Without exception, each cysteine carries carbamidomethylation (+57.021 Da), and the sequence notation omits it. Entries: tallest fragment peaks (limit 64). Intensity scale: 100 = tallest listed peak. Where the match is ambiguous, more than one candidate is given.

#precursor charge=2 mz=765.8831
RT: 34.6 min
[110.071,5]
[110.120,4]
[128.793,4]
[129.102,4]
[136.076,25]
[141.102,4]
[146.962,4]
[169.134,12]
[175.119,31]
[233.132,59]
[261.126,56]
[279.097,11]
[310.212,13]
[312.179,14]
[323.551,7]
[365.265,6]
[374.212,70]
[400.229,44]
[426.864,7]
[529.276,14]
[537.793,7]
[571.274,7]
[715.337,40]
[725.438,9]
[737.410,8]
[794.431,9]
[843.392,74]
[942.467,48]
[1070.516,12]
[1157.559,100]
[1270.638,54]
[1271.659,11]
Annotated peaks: y1 +R at 175.119; y3 +PQ at 400.229; y4 +E at 529.276; y6 +GE at 715.337; y7 +Q at 843.392; y8 +V at 942.467; y9 +Q at 1070.516; y10 +S at 1157.559; y11 +L at 1270.638; b2 +M[Oxidation]L at 261.126; b3 +L at 374.212; b3-CH4SO at 310.212; a2 at 233.132
Likeliest peptide: M[Oxidation]LLSQVQGEEPQR, 0.99
Modified residues: oxidation on M1
Formula: C63H107N19O23S
Calculated mass: 1529.7508 Da
Precursor error: +0.6 ppm
Species: Homo sapiens
Order taken from the database: M1-L2, G8-E9, P11-Q12

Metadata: Organism(s): Homo sapiens. How were the ions fragmented? By HCD.